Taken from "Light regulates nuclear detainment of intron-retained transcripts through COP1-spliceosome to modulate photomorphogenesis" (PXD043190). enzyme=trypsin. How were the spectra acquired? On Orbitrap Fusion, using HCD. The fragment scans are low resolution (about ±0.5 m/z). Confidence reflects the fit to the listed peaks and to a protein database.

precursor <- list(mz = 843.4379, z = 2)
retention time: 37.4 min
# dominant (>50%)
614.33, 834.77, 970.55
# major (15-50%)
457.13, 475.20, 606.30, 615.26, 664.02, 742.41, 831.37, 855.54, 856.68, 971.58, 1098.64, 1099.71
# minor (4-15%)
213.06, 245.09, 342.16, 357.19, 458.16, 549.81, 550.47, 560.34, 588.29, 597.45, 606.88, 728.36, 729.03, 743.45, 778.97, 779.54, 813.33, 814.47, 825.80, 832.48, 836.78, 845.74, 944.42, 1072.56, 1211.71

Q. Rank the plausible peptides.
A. ETEDIKDLKPLNDR, probability 99%

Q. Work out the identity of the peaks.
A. b2-H2O 213.06, b3-H2O 342.16, b4-H2O 457.13, b4 475.20, y9(2+) 549.81, a5 560.34, b5 588.29, y10-H2O(2+) or y5-NH3 597.45, y10(2+) 606.30, y5 614.33, y5 iso1 615.26, y11(2+) 664.02, y12(2+) 728.36, y6 742.41, y6 iso1 743.45, y13(2+) 778.97, b7-H2O 813.33, b7 831.37, b7 iso1 832.48, parent-H2O(2+) 834.77, y7 855.54, y7 iso1 856.68, b8 944.42, y8 970.55, y8 iso1 971.58, b9 1072.56, y9 1098.64, y9 iso1 1099.71, y10 1211.71

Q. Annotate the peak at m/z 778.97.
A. You are looking at y13(2+) at m/z 778.97, which corresponds to the last 13 residues (TEDIKDLKPLNDR), charge 2+.

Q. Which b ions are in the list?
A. b4, b5, b7, b8 and b9.